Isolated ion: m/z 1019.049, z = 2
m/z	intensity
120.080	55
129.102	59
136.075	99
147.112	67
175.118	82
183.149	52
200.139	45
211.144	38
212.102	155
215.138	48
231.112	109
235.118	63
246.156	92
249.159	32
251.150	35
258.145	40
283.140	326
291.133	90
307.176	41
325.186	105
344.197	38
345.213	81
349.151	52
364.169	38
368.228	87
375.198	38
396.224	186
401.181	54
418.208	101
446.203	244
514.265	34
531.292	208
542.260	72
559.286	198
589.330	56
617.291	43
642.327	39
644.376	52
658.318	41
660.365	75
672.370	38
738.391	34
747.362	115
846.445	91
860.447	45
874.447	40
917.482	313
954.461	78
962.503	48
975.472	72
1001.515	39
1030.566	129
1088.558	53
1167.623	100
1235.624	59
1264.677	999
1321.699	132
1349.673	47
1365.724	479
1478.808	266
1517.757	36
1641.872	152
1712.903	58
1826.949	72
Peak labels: 136.08 (immonium Y) | 175.12 (y1) | 183.15 (a2) | 211.14 (b2) | 212.10 (internal-PN) | 215.14 (internal-IT) | 235.12 (internal-PH) | 246.16 (y2) | 251.15 (internal-HI) | 283.14 (internal-PNA) | 307.18 (b3-H2O) | 325.19 (b3) | 349.15 (internal-NAY) | 368.23 (a4) | 375.20 (y3) | 396.22 (b4) | 446.20 (internal-PNAY) | 531.29 (a5) | 542.26 (b5-NH3) | 559.29 (b5) | 589.33 (y5) | 644.38 (a6) | 660.37 (y6) | 672.37 (b6) | 846.45 (y7) | 917.48 (y8) | 962.50 (y17++) | 1030.57 (y9) | 1167.62 (y10) | 1264.68 (y11) | 1365.72 (y12) | 1478.81 (y13) | 1641.87 (y14) | 1712.90 (y15) | 1826.95 (y16)
Possible peptides:
1. LPNAYITPHIAWATLEAR 0.99
Modified residues: none
Chemical formula: C95H145N25O25
Calculated monoisotopic mass: 2036.0843 Da
Matched intensity: 75%
Bonds covered: 16 of 17
Neutral mass: 2036.083 Da

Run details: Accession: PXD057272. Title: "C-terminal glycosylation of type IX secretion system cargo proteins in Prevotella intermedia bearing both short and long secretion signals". Source species: Prevotella intermedia ATCC 25611 = DSM 20706. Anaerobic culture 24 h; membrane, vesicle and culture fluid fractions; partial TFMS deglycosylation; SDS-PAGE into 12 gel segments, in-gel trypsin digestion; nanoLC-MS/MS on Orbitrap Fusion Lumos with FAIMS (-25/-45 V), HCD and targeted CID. Experimental condition: strain: ATCC 25611; medium: brain-heart infusion and tryptic soy broth with hemin, vitamin K and cysteine; time: 24 h growth. Proteins were digested with trypsin. Data were collected on Orbitrap Fusion Lumos.